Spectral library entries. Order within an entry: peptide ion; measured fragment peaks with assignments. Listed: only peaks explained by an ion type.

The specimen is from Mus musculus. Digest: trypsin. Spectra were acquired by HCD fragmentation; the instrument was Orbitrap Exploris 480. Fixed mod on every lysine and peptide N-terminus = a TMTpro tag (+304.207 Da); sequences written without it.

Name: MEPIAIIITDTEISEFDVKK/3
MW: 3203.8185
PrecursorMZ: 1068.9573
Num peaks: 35
120.082 73 F immonium
183.150 107 int. PI-CO
211.146 100 int. PI
217.083 62 int. TD
282.183 218 int. PIA
298.214 73 int. IAI
305.216 305 whole tag
395.268 171 int. PIAI
408.264 94 a1
411.226 71 int. EPIA
436.258 386 b1
451.323 583 y1
491.852 224 y3^2
508.352 100 int. PIAII
537.306 134 a2
565.302 847 b2
622.901 62 y5^2
662.355 175 b3
747.445 143 a4
775.440 409 b4
846.478 999 b5
883.629 228 y2
959.563 730 b6
982.699 221 y3
1010.559 81 y12^2
1072.647 300 b7
1073.651 352 b7 M+1
1097.725 140 y4
1098.727 143 y4 M+1
1185.733 156 b8
1244.798 101 y5
1373.841 78 y6
1374.848 83 y6 M+1
1460.873 249 y7
1461.874 254 y7 M+1
Match confidence: 99%

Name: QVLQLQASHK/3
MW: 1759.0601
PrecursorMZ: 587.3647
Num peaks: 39
197.105 41 int. SH-CO
200.104 36 int. QA
214.156 32 int. LQ-CO
225.100 86 int. SH
242.152 180 int. LQ
294.695 271 y2^2
305.216 129 whole tag
338.211 140 y3^2
341.220 33 int. VLQ
373.730 58 y4^2
405.281 51 a1
428.755 39 y5-H2O^2
429.245 72 y5-NH3^2
433.276 560 b1
451.323 666 y1
494.303 37 y6^2
504.350 95 a2
532.345 999 b2
581.693 46 precursor-NH3^3
614.874 31 y8^2
617.434 50 a3
645.430 779 b3
657.405 54 y3-H2O
675.415 371 y3
728.442 50 y4-H2O
745.493 95 a4
746.453 351 y4
773.489 922 b4
856.501 56 y5-H2O
857.484 147 y5-NH3
858.580 37 a5
874.514 104 y5
886.574 253 b5
987.599 146 y6
1014.635 130 b6
1085.673 72 b7
1115.660 42 y7
1172.703 37 b8
1228.742 58 y8
Match confidence: 99%

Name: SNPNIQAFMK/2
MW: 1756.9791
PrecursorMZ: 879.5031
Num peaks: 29
120.082 331 F immonium
212.104 231 int. NP
242.152 77 int. IQ
305.216 708 whole tag
325.189 128 int. PNI
364.254 124 a1
392.249 390 b1
451.323 999 y1
478.298 254 a2
488.282 84 b2-H2O
506.293 833 b2
582.365 353 y2
603.348 100 b3
689.395 74 a4
717.391 498 b4
729.434 391 y3
800.474 452 y4
802.480 194 a5
830.476 468 b5
870.992 78 precursor-NH3^2
911.505 145 y5-NH3
928.532 308 y5
958.536 363 b6
1029.573 290 b7
1041.618 96 y6
1155.664 76 y7
1176.645 212 b8
1252.713 308 y8
1307.686 165 b9
Match confidence: 99%

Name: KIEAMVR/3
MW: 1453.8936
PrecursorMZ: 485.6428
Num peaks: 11
158.093 116 y1-NH3
175.120 999 y1
257.163 83 y2-NH3
305.216 199 whole tag
405.230 73 y3
425.808 73 b2^2
476.268 333 y4
490.330 260 b3^2
525.847 441 b4^2
591.368 313 b5^2
718.396 179 y6
Match confidence: 99%

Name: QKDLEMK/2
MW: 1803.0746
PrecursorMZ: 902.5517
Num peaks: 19
305.216 436 whole tag
405.281 113 a1
433.276 324 b1
451.323 398 y1
582.365 497 y2
686.416 100 y6^2
711.408 235 y3
824.492 683 y4
837.588 92 a2
865.583 288 b2
893.548 75 precursor-H2O^2
939.521 285 y5
980.609 999 b3
1065.700 94 a4
1093.695 329 b4
1194.745 148 a5
1222.738 692 b5
1353.778 403 b6
1371.821 208 y6
Match confidence: 99%